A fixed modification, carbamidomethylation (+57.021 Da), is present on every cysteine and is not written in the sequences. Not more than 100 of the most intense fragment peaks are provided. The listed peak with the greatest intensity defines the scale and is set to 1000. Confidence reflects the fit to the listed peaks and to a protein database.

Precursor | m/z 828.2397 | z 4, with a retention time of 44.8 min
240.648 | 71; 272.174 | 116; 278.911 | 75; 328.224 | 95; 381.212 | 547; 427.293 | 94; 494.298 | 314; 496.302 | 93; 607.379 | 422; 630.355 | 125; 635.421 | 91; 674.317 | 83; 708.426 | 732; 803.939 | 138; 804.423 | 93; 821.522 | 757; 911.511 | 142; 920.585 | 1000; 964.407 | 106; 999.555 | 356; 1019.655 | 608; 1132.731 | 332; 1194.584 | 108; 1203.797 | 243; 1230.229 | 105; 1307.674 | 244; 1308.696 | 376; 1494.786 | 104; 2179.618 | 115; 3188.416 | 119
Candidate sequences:
1. VFDENTTKLFLWILTATIALVVLTLIYAK | likely
2. VFNENTTKLFLWILTATIALVVLTLIYAK picked at isotope +1 | unlikely
Measured neutral mass: 3308.930 Da
Annotation, taking the likeliest candidate: 328.224 (int ILT), 381.212 (y3), 427.293 (int VLTL), 494.298 (y4), 607.379 (y5), 708.426 (y6), 804.423 (b13^2), 821.522 (y7), 911.511 (b15^2), 920.585 (y8), 1019.655 (y9), 1132.731 (y10), 1308.696 (b11), 1494.786 (b12)

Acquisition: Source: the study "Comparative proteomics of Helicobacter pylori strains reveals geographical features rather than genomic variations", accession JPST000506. Sample details: organism: Helicobacter pylori. Protease: trypsin.